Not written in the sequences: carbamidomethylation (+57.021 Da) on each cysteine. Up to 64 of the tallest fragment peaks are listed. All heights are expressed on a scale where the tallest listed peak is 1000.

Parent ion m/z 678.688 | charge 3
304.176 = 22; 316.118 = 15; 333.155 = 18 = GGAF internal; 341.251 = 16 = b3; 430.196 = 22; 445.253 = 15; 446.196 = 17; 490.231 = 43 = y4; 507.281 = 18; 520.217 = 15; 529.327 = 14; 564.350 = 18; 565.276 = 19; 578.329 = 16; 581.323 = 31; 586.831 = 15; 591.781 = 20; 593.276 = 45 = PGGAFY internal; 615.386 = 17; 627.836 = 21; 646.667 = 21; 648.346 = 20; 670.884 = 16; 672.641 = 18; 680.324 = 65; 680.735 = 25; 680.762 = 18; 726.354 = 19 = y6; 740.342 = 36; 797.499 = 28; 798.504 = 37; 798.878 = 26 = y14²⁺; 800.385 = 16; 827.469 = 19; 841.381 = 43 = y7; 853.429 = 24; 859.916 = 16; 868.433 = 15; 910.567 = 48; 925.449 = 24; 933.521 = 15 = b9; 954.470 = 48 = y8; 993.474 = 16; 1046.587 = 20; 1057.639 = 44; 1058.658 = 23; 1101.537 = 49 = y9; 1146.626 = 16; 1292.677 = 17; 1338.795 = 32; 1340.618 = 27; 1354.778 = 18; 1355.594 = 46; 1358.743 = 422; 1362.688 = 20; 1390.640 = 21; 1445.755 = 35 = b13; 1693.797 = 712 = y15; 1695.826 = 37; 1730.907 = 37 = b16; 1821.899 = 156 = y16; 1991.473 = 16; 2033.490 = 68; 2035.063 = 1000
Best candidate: VLKPGGAFYFIDHVADER
Confidence: 0.99
Modified residues: none; Explained intensity: 33%; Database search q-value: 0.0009; Protein: Thiol methyltransferase 1A3 (Tmt1a3, G3X9G9); Taxon: Mus musculus; Observed mass: 2033.042 Da; Order taken from the database: V1-L2, G5-Y9, A15-D16, E17-R18

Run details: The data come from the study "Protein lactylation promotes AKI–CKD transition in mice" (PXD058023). The sample was taken from Mus musculus. The sample: material: kidney. Peptides were generated by digestion with trypsin. The measurements were made on timsTOF Pro. Multiply charged fragments may be listed at their singly charged m/z, since the data were charge-deconvoluted.